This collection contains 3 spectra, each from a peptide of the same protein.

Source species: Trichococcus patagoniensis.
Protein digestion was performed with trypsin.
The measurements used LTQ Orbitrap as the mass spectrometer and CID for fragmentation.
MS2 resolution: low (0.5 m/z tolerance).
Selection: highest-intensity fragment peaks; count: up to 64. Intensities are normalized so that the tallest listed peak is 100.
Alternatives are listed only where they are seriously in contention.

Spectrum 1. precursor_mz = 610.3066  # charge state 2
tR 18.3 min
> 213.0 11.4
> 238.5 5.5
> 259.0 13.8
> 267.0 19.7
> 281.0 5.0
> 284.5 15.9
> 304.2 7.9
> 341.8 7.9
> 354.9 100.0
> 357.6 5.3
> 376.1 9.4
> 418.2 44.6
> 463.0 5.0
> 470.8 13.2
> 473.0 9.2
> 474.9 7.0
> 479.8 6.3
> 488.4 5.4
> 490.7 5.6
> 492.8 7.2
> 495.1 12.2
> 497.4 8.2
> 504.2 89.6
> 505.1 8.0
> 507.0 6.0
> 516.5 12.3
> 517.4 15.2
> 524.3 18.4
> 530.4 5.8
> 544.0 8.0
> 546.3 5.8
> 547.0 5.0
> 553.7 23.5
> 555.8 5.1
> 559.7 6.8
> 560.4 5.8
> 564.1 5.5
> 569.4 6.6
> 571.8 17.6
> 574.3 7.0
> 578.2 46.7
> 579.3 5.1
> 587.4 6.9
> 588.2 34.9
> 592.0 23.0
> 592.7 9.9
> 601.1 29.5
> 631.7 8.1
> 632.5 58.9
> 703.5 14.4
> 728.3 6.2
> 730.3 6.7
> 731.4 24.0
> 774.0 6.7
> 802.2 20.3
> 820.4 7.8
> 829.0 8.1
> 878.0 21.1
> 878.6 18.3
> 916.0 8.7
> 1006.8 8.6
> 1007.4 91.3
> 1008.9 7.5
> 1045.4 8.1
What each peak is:
y2: 304.2
y3: 418.2
y4: 517.4
y5: 632.5
y6: 731.4
y7: 878.6
y8: 1007.4
y8^2: 504.2
y9^2: 553.7
b2: 213.0
b5: 588.2
b6: 703.5
b9: 1045.4
Plausible peptides:
* LVEM[Oxidation]VDVNER: 99%

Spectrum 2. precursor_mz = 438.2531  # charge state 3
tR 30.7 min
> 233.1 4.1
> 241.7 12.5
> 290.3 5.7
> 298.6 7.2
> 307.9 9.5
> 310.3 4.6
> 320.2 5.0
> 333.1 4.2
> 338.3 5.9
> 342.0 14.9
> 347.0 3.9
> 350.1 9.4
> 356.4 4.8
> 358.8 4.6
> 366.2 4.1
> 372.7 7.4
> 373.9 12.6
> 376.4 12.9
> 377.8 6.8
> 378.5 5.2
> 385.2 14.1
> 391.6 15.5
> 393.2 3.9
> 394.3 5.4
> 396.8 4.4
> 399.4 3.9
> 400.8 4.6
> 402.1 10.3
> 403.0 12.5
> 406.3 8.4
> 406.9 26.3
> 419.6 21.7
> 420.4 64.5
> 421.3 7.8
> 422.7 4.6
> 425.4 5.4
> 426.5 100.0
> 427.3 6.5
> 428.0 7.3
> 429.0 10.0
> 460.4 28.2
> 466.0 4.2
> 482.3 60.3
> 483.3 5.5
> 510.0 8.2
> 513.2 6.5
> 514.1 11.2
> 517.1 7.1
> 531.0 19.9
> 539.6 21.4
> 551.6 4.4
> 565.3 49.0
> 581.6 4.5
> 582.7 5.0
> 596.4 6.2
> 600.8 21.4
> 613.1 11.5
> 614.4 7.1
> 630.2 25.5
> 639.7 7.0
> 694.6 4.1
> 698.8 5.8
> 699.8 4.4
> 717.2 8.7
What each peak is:
y3: 385.2
y4: 482.3
y4^2: 241.7
y5: 596.4
y6^2: 342.0
y7^2: 391.6
b3: 347.0
b5: 531.0
b6: 630.2
b7: 717.2
b5-NH3: 514.1
b7-H2O^2: 350.1
y4+i: 483.3
Plausible peptides:
* QFAAIVSNPPIR: 99%

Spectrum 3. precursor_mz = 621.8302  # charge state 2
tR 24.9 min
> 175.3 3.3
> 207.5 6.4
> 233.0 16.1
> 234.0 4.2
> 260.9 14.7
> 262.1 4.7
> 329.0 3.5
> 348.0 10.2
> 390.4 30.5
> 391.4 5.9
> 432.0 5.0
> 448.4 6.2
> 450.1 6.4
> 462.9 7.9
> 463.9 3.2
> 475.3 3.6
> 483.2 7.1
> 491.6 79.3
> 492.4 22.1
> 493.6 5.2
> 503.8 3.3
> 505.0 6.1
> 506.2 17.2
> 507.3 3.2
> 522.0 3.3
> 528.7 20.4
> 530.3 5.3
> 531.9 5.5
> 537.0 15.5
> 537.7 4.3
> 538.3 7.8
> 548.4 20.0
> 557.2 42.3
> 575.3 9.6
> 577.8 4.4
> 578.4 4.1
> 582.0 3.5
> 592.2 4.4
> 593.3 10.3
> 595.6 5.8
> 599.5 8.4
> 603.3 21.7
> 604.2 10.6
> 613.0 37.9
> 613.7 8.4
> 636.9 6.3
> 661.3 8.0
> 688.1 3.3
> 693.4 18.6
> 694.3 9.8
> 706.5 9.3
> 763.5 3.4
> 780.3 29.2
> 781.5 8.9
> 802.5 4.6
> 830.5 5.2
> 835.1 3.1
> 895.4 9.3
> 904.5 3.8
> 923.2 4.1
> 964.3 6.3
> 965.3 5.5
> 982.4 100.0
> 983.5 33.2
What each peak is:
y4: 537.0
y6: 693.4
y7: 780.3
y8: 895.4
y9: 982.4
y9^2: 491.6
y10^2: 548.4
b2: 260.9
b3: 348.0
b7: 706.5
a2: 233.0
y3 or y7^2: 390.4
parent-H2O^2: 613.0
y6+i: 694.3
y9+i: 983.5
Plausible peptides:
* FISDSGVFSKR: 99%

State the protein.
16S rRNA m(2)G 1207 methyltransferase (C8U37_1114, A0A2T5IJC3).

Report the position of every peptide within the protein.
FISDSGVFSKR (30-40), LVEMVDVNER (85-94), QFAAIVSNPPIR (127-138).

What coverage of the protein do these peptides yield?
Of the 202 residues in the protein, the peptides cover 33, or 16%.